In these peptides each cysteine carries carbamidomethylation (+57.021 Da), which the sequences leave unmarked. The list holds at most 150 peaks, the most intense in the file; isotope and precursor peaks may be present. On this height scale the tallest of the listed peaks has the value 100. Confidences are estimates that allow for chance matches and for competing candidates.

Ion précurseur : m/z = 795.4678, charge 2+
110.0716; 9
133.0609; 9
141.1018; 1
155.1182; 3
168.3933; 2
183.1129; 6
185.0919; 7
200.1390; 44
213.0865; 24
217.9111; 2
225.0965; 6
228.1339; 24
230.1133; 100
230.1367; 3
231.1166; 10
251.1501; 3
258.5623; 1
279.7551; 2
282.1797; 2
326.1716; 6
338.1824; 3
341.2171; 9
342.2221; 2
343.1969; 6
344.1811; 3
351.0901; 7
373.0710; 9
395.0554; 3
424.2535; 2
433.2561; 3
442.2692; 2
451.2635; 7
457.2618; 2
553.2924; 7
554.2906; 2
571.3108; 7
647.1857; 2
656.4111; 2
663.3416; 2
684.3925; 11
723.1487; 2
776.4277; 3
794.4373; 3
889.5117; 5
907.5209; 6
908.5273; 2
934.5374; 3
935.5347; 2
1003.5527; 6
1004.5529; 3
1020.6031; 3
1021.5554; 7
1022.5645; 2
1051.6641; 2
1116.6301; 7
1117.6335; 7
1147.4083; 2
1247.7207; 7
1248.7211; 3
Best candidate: NIITEIIHSILLPN 0.99
Modifications: none
Theoretical neutral mass: 1588.9188 Da
Share of listed intensity explained: 82%
Cleavages seen: 10 of 13
Protein: BPI fold-containing family B member 1 (BPIFB1, Q8TDL5)
Protein positions: 424-437
Organism: Homo sapiens
Order taken from the database: N1-I2, I7-H8
Labelled peaks: 110.0716 imm. H, 133.0609 y1, 200.1390 a2, 213.0865 y2-NH3, 225.0965 int(HS), 228.1339 b2, 230.1133 y2, 231.1166 y2+i, 251.1501 int(IH), 326.1716 y3-NH3, 338.1824 int(IHS), 341.2171 b3, 342.2221 b3+i, 343.1969 y3, 344.1811 int(ITE), 424.2535 b4-H2O, 442.2692 b4, 451.2635 int(IIHS), 457.2618 int(IITE), 553.2924 b5-H2O, 554.2906 b5-H2O+i, 571.3108 b5, 684.3925 b6, 776.4277 y7-NH3, 889.5117 y8-NH3, 934.5374 b8, 935.5347 b8+i, 1003.5527 b9-H2O, 1004.5529 b9-H2O+i, 1021.5554 b9, 1022.5645 b9+i, 1116.6301 b10-H2O, 1117.6335 b10-H2O+i, 1247.7207 b11, 1248.7211 b11+i

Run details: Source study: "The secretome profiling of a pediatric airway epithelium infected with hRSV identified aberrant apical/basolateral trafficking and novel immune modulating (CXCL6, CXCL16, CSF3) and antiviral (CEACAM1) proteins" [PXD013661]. The sample comes from Homo sapiens. Secretome of well-differentiated pediatric bronchial epithelial cultures was profiled after hRSV infection or mock infection. Apical and basolateral secretions were collected at 96 hours post-infection from cultures of three donors and compared by label-free proteomics. Conditions of this sample: material: well-differentiated pediatric bronchial epithelial cell culture secretome; time: 96 hours post-infection. The protease used was trypsin. Spectra from Q Exactive, fragmentation method HCD.